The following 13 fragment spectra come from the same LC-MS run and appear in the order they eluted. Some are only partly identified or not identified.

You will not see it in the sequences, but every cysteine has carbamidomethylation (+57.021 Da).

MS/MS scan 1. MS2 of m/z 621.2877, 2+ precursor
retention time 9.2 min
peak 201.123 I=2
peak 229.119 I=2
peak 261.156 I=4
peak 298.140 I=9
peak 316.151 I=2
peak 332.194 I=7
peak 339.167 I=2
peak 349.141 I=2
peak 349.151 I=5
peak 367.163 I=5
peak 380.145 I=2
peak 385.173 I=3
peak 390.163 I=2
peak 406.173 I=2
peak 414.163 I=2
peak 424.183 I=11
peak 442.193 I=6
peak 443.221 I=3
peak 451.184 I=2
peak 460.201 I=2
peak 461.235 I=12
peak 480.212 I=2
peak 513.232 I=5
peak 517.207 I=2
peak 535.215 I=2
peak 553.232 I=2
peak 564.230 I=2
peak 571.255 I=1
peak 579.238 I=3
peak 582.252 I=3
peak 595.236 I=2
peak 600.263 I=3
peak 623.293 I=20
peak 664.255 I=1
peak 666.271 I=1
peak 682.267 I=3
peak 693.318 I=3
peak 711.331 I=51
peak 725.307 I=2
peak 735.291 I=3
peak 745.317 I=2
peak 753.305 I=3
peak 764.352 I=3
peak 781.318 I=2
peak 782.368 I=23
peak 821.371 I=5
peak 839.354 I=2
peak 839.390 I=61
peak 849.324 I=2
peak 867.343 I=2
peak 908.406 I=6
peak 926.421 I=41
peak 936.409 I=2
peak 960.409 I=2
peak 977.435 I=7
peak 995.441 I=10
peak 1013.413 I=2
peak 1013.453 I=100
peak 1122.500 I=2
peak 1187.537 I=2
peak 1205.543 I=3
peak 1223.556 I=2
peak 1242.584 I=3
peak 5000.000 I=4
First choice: EVSSGASYEANK - confident, 99%
Mass error: +3.0 ppm
Explained peaks: a2+ at 201.123, b2+ at 229.119, y2+ at 261.156, b3-H2O+ at 298.140, b3+ at 316.151, y3+ at 332.194, internal SYE at 380.145, b4-H2O+ at 385.173, b5-H2O+ at 442.193, y4-H2O+ at 443.221, internal ASYE at 451.184, b5+ at 460.201, y4+ at 461.235, b6-H2O+ at 513.232, b7-H2O+ at 600.263, y6-H2O+ at 693.318, y6+ at 711.331, y7-H2O+ at 764.352, y7+ at 782.368, y8-H2O+ at 821.371, y8+ at 839.390, y9-H2O+ at 908.406, y9+ at 926.421, y10-H2O+ at 995.441, y10+ at 1013.453

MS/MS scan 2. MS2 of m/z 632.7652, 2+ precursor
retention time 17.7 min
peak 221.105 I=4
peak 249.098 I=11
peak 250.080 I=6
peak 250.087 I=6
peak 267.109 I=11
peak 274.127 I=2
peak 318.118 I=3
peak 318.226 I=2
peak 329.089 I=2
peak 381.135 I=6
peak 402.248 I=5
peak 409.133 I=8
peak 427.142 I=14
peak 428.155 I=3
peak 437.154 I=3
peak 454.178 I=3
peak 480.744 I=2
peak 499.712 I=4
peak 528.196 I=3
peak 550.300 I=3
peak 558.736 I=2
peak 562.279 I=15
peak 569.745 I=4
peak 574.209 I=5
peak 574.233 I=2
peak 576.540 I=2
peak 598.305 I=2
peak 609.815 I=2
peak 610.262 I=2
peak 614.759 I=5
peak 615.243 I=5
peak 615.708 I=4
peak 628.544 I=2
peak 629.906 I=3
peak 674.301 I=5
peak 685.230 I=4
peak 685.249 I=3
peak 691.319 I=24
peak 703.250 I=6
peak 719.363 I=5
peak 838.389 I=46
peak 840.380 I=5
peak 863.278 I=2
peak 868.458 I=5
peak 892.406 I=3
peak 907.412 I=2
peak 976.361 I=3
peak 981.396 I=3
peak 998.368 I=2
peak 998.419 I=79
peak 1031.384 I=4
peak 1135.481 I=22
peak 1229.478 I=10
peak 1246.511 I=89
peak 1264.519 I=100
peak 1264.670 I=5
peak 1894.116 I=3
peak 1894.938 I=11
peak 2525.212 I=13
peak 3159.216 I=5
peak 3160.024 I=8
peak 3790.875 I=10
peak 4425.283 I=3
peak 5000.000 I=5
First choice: EHCFECLNR - confident, 99%
Mass error: +2.7 ppm
Explained peaks: b2-H2O+ at 249.098, b2+ at 267.109, y3+ at 402.248, b3-H2O+ at 409.133, b3+ at 427.142, y7++ at 499.712, y4+ at 562.279, b4+ at 574.209, y5-NH3+ at 674.301, b5-H2O+ at 685.249, y5+ at 691.319, b5+ at 703.250, y6+ at 838.389, b6+ at 863.278, b7+ at 976.361, y7-NH3+ at 981.396, y7+ at 998.419, y8+ at 1135.481, precursor+ at 1264.519

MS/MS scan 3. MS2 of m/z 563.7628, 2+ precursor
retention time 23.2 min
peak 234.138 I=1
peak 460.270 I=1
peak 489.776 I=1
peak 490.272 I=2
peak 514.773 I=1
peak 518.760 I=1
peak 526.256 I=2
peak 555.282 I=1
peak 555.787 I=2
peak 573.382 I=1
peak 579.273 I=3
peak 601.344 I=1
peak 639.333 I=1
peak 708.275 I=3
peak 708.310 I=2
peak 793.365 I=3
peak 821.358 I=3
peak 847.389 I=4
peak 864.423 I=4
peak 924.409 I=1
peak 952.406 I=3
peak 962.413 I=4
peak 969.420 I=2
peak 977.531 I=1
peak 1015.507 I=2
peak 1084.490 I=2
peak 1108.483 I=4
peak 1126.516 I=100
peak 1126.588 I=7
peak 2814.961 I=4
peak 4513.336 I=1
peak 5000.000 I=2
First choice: FDRECLMR - confident, 99%
Mass error: +4.5 ppm
Explained peaks: y4+ at 579.273, b5+ at 708.275, y5+ at 708.310, a6+ at 793.365, b6+ at 821.358, y6-NH3+ at 847.389, y6+ at 864.423, a7+ at 924.409, b7+ at 952.406, y7-NH3+ at 962.413, precursor+ at 1126.516

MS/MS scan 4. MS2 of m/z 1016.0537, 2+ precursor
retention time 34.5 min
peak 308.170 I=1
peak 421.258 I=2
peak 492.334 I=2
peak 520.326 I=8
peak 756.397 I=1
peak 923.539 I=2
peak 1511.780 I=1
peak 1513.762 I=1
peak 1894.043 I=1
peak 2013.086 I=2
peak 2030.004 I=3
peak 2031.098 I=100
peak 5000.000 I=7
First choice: HGLLVPSSTTDKELQHIR - probable, 90%
Mass error: +1.0 ppm
Explained peaks: b3+ at 308.170, b4+ at 421.258, a5+ at 492.334, b5+ at 520.326, y13++ at 756.397, y7+ at 923.539, y13+ at 1511.780, y17+ at 1894.043, precursor+ at 2031.098

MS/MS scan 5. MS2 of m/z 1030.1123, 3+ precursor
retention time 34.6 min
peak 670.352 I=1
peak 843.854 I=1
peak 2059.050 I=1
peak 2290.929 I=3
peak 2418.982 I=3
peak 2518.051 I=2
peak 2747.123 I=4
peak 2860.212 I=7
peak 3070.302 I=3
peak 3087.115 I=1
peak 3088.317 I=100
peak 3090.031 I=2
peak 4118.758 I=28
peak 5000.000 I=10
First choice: VEIGGDVQSTDGTEPSHMHTADDENYQR - possible, 60% / other - possible, 40%
Explained peaks: y20+ at 2290.929, y21+ at 2418.982, y22+ at 2518.051, y25+ at 2747.123, y26+ at 2860.212, precursor+ at 3088.317

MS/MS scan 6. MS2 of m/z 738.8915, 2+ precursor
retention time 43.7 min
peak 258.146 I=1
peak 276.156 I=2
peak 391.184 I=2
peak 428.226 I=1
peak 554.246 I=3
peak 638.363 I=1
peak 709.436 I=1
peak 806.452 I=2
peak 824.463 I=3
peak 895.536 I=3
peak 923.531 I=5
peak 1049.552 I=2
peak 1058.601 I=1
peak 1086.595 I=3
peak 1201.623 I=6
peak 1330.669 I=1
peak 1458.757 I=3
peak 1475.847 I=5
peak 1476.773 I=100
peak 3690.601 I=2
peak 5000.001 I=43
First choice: [Acetyl]-AASRPLVSVYDEK - confident, 99%
Mass error: +4.4 ppm
Explained peaks: y2-H2O+ at 258.146, y2+ at 276.156, y3+ at 391.184, b4+ at 428.226, y4+ at 554.246, b6+ at 638.363, b8-H2O+ at 806.452, b8+ at 824.463, a9+ at 895.536, b9+ at 923.531, y9+ at 1049.552, a10+ at 1058.601, b10+ at 1086.595, b11+ at 1201.623, b12+ at 1330.669, precursor+ at 1476.773

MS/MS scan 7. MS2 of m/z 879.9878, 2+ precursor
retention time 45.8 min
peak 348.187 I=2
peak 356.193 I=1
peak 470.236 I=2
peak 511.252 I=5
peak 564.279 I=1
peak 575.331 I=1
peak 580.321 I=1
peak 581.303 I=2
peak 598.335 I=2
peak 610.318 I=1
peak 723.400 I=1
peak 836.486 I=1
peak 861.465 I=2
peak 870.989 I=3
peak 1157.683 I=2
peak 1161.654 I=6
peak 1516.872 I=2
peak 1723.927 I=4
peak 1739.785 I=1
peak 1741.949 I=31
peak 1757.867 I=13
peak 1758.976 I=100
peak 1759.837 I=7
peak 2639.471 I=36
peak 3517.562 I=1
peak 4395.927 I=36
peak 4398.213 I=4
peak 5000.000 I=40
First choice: QNINKPVELLVYNSK - probable, 90%
Mass error: -3.7 ppm
Explained peaks: y3+ at 348.187, b3+ at 356.193, b4+ at 470.236, y4+ at 511.252, b10++ at 575.331, b5-H2O+ at 580.321, b5-NH3+ at 581.303, b5+ at 598.335, y5+ at 610.318, y6+ at 723.400, y7+ at 836.486, precursor-H2O++ at 870.989, y10+ at 1161.654, y13+ at 1516.872, precursor+ at 1758.976

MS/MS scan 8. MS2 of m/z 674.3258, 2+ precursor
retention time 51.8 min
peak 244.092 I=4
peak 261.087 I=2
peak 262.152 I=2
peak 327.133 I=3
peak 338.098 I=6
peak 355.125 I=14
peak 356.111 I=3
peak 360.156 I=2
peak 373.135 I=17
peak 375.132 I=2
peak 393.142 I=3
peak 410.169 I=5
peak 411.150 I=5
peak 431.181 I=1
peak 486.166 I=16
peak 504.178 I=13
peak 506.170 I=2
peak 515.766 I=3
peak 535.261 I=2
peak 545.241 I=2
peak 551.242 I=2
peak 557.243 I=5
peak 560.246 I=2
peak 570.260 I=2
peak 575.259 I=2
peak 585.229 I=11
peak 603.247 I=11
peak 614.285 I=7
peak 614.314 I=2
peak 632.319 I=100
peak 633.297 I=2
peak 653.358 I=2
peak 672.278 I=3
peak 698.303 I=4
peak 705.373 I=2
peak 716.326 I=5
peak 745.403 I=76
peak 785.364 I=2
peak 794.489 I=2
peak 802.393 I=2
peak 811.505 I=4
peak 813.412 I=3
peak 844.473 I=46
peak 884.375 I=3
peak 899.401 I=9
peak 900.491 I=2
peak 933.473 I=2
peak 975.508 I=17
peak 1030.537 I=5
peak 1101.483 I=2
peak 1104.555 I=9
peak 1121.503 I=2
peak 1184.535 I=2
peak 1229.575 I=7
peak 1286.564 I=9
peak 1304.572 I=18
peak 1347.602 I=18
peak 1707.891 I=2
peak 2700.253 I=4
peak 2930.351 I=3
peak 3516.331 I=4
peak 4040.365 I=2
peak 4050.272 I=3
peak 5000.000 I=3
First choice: ENEMVLPICSR - confident, 99%
Mass error: +3.6 ppm
Explained peaks: b2+ at 244.092, y2+ at 262.152, b3-H2O+ at 355.125, b3-NH3+ at 356.111, internal EMV at 360.156, b3+ at 373.135, internal NEM at 375.132, b4-H2O+ at 486.166, b4+ at 504.178, y4+ at 535.261, b5-H2O+ at 585.229, b5+ at 603.247, y5-H2O+ at 614.314, y5+ at 632.319, b6+ at 716.326, y6+ at 745.403, y7+ at 844.473, y8+ at 975.508, y9+ at 1104.555

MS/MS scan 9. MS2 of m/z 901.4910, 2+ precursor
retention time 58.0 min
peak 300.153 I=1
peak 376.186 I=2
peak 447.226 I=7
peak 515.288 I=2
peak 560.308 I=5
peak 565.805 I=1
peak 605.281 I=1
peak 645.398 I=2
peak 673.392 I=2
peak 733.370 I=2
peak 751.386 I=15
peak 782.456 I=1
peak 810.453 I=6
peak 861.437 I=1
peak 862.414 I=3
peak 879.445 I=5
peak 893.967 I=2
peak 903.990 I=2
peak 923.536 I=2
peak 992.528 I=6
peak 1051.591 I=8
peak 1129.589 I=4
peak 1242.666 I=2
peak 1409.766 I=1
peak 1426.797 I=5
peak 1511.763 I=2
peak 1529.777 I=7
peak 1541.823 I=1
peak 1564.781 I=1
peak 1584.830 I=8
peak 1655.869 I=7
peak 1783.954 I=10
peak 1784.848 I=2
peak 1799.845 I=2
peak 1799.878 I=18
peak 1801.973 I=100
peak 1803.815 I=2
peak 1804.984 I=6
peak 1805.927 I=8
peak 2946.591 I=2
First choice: FLEAILHVQPGNHQAK - probable, 90%
Mass error: +2.2 ppm
Explained peaks: y7+ at 751.386, y8-NH3+ at 862.414, y8+ at 879.445, b8+ at 923.536, b9+ at 1051.591, y14+ at 1541.823, b14+ at 1584.830, b15+ at 1655.869, precursor+ at 1801.973

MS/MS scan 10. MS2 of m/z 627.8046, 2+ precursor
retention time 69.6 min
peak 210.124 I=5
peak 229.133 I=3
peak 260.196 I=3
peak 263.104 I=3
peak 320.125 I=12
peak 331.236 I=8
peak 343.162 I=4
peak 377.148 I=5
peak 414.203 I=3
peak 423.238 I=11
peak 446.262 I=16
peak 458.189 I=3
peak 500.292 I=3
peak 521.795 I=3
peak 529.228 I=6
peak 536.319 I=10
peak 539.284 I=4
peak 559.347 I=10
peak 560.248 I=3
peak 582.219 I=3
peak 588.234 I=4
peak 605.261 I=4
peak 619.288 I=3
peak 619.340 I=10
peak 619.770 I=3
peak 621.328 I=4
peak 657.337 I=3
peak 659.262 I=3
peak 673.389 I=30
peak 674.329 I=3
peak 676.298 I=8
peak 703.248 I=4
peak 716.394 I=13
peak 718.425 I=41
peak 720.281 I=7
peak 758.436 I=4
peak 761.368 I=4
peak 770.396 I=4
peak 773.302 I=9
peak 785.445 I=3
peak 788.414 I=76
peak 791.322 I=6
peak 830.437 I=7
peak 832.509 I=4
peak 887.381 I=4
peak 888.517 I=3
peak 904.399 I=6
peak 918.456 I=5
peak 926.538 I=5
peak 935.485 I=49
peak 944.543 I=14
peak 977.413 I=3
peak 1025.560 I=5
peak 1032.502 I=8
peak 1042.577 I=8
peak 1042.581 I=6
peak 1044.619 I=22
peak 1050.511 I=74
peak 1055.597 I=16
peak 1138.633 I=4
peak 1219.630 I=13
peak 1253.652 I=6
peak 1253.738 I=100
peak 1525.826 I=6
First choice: GFDFDNLDAIK - confident, 99%
Mass error: +1.5 ppm
Explained peaks: y2+ at 260.196, internal FD at 263.104, b3+ at 320.125, y3+ at 331.236, internal DNL at 343.162, internal FDN at 377.148, y4+ at 446.262, internal DNLD at 458.189, y5+ at 559.347, b5+ at 582.219, precursor-NH3++ at 619.288, y6+ at 673.389, y7+ at 788.414, y8-NH3+ at 918.456, y8+ at 935.485, y9-H2O+ at 1032.502, y9+ at 1050.511

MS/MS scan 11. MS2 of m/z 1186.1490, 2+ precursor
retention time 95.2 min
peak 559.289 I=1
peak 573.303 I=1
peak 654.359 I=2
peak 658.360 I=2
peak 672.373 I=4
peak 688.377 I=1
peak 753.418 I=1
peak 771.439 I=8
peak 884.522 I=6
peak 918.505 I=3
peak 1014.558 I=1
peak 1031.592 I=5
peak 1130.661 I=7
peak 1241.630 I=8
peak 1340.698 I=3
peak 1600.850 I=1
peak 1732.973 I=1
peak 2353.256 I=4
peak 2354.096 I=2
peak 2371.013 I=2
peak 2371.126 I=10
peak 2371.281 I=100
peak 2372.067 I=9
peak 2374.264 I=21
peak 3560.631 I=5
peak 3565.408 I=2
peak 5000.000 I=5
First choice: LPFNTVVLFVPQQEAWVVER - probable, 90%
Mass error: +4.1 ppm
Explained peaks: internal PFNTV at 559.289, b5+ at 573.303, b6-H2O+ at 654.359, internal PFNTVV at 658.360, b6+ at 672.373, y5+ at 688.377, b7+ at 771.439, b8+ at 884.522, b9-NH3+ at 1014.558, b9+ at 1031.592, b10+ at 1130.661, y10+ at 1241.630, y11+ at 1340.698, y13+ at 1600.850, precursor+ at 2371.281

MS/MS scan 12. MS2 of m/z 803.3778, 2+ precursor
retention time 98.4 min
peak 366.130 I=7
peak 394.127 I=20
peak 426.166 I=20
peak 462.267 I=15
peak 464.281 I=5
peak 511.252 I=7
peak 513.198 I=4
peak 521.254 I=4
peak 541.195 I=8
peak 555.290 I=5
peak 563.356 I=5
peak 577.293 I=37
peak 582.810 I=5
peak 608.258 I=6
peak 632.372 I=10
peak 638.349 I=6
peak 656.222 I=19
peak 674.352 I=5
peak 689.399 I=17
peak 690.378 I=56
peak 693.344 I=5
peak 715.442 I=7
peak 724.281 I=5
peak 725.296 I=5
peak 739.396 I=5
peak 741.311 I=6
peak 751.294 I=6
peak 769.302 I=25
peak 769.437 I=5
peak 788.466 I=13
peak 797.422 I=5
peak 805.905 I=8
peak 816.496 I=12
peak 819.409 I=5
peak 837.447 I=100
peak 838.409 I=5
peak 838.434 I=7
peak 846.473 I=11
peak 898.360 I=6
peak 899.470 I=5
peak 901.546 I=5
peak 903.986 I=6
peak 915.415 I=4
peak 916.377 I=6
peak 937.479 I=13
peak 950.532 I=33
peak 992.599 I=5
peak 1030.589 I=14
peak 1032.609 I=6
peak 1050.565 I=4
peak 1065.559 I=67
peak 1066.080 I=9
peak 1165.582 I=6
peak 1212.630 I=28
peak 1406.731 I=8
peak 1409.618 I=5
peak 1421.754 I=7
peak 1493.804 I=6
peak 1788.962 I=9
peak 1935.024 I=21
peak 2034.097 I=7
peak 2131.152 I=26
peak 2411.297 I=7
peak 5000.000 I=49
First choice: DDYFDLFIDSLSR - confident, 99%
Mass error: +3.2 ppm
Explained peaks: a3+ at 366.130, b3+ at 394.127, internal DYF at 426.166, y4+ at 462.267, a4+ at 513.198, b4+ at 541.195, y5+ at 577.293, b5+ at 656.222, y6+ at 690.378, a6+ at 741.311, b6-H2O+ at 751.294, b6+ at 769.302, y7+ at 837.447, b7-H2O+ at 898.360, b7+ at 916.377, y8+ at 950.532, y9+ at 1065.559, y10+ at 1212.630

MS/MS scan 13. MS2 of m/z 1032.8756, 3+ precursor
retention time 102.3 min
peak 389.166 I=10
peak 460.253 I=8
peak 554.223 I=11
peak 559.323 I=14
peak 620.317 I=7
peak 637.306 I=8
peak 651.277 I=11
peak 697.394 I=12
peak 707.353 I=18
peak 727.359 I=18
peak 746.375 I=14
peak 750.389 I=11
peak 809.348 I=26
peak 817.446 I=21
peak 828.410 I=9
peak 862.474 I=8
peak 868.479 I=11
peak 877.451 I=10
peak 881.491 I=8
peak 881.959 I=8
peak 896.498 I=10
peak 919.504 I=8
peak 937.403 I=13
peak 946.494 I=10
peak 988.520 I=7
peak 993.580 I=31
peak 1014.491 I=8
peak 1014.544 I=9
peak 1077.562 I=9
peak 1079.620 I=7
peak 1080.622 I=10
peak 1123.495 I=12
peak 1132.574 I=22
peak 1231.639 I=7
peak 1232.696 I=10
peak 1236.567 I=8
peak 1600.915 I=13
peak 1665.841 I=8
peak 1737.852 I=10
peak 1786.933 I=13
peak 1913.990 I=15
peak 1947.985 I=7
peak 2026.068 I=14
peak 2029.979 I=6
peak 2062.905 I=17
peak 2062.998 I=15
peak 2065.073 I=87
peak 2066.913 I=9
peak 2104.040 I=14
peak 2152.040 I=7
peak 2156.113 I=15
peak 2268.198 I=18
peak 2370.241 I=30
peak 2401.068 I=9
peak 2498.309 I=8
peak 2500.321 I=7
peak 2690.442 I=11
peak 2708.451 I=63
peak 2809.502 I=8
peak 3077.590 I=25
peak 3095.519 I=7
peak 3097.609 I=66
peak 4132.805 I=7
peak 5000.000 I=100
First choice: ASETPLQTLEIFVCENIAALAQTAHQLK - probable, 90%
Mass error: +2.9 ppm
Explained peaks: b4+ at 389.166, y6+ at 697.394, b7+ at 727.359, b8+ at 828.410, y8+ at 896.498, y10+ at 1080.622, y17+ at 1913.990, y19+ at 2156.113, y21+ at 2370.241, y22+ at 2498.309, y24-H2O+ at 2690.442, y24+ at 2708.451, y25+ at 2809.502

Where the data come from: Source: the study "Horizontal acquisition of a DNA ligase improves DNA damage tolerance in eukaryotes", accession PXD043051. Sampled organism(s): Adineta vaga. Sample conditions: material: whole animal soluble protein extract. For digestion, trypsin was used. Note that the instrument was timsTOF Pro.